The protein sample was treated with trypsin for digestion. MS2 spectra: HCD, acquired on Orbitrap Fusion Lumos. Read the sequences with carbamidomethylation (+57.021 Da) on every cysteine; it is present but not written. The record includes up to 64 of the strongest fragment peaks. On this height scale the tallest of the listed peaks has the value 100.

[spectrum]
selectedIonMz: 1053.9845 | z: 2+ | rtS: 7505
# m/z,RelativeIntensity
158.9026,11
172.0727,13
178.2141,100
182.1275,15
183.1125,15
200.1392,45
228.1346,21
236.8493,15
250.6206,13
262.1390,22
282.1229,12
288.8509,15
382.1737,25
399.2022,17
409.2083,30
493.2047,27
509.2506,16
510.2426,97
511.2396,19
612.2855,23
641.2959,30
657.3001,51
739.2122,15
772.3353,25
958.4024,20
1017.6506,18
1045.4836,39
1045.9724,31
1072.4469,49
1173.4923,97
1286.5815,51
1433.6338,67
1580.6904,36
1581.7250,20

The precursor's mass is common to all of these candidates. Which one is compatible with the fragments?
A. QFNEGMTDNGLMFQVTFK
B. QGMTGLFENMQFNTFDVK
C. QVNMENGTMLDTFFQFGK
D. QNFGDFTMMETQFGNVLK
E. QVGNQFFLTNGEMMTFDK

Result: E, QVGNQFFLTNGEMMTFDK. Matched b and y ions: 0 for A, 0 for B, 1 for C, 0 for D and 12 for E.

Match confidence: 0.99
Fragment annotation:
1173.4923 y10
1433.6338 y12
1286.5815 y11
657.3001 b6-NH3
1072.4469 y9
200.1392 a2
1045.4836 precursor-NH3^2+
1580.6904 y13
409.2083 y3
641.2959 y5
772.3353 y6
382.1737 b4-NH3
262.1390 y2
228.1346 b2
958.4024 y8
399.2022 b4
509.2506 b5-H2O
172.0727 internal-GN